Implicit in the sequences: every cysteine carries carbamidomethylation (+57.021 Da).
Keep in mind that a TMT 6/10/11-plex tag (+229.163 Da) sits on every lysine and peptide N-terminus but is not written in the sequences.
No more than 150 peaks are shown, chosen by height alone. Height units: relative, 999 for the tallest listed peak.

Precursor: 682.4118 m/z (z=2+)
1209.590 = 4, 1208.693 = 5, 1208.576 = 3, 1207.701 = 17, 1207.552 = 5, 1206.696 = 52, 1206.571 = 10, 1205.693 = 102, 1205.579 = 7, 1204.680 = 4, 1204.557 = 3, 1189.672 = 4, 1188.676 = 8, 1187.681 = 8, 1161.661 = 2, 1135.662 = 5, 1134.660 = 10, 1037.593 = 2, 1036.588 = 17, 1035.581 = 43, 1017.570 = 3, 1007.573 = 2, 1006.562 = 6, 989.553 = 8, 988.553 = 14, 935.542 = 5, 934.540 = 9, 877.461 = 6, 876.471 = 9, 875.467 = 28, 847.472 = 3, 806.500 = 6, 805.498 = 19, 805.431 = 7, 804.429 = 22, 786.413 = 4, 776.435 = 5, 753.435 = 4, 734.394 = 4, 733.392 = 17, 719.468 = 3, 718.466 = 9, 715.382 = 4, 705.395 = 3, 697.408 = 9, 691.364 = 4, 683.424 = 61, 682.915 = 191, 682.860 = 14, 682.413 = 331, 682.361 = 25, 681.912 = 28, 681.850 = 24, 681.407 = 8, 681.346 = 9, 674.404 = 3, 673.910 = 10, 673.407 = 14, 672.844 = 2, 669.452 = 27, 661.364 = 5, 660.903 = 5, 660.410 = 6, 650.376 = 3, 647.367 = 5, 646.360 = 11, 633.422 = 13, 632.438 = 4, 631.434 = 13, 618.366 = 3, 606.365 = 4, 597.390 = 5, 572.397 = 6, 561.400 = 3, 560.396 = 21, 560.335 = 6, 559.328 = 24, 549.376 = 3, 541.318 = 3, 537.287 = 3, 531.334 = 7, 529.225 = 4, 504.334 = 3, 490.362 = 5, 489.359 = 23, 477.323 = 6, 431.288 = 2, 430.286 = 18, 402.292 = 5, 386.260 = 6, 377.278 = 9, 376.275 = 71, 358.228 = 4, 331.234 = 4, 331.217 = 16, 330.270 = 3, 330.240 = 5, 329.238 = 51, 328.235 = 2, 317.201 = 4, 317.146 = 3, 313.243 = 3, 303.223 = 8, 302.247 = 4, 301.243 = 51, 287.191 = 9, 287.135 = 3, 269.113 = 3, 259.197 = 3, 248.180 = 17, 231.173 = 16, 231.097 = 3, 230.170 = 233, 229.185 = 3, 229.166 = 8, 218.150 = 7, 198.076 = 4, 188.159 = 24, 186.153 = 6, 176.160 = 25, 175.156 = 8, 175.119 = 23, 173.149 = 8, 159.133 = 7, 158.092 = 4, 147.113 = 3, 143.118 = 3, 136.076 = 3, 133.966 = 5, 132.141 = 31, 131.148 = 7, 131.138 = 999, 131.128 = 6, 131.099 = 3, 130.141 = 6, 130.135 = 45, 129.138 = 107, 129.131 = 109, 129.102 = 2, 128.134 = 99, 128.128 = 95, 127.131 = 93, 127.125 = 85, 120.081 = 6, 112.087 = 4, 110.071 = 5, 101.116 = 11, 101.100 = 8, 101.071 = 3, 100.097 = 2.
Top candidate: VTESSAALK
Posterior probability: 0.99
Modified residues: only the fixed ones
Formula: C54[13C]8H108N12[15N]2O19
Calculated mass: 1362.8124 Da
Share of listed intensity explained: 79%
Bonds covered: 8 of 8
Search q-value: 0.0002
Protein match: Keratin 18a, tandem duplicate 2 (LOC100692359, I3JRH4)
Protein positions: 284-292
Precursor neutral mass: 1362.809 Da
Order taken from the database: none
Explained peaks:
127.125,tag reporter
127.131,tag reporter
128.128,tag reporter
128.134,tag reporter
129.131,tag reporter
129.138,tag reporter
130.135,tag reporter
130.141,tag reporter
131.138,tag reporter
131.148,tag reporter
132.141,tag reporter M+1
230.170,whole tag
231.173,whole tag M+1
301.243,a1
302.247,a1 M+1
317.146,internal-SSAA
329.238,b1
330.240,b1 M+1
376.275,y1
377.278,y1 M+1
402.292,a2
430.286,b2
431.288,b2 M+1
489.359,y2
490.362,y2 M+1
531.334,a3
541.318,b3-H2O
559.328,b3
560.335,b3 M+1
560.396,y3
561.400,y3 M+1
618.366,a4
631.434,y4
632.438,y4 M+1
646.360,b4
647.367,b4 M+1
673.407,prec-H2O^2
673.910,prec-H2O^2 M+1
682.413,prec^2
682.915,prec^2 M+1
705.395,a5
715.382,b5-H2O
718.466,y5
719.468,y5 M+1
733.392,b5
734.394,b5 M+1
776.435,a6
786.413,b6-H2O
804.429,b6
805.431,b6 M+1
805.498,y6
806.500,y6 M+1
847.472,a7
875.467,b7
876.471,b7 M+1
934.540,y7
935.542,y7 M+1
988.553,b8
989.553,b8 M+1
1017.570,y8-H2O
1035.581,y8
1036.588,y8 M+1
1037.593,y8 M+2

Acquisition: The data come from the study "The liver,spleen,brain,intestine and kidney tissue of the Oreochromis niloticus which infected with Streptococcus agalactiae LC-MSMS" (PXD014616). Taxonomy: Oreochromis niloticus niloticus. The digest was prepared with trypsin. MS2 spectra: HCD, acquired on Q Exactive.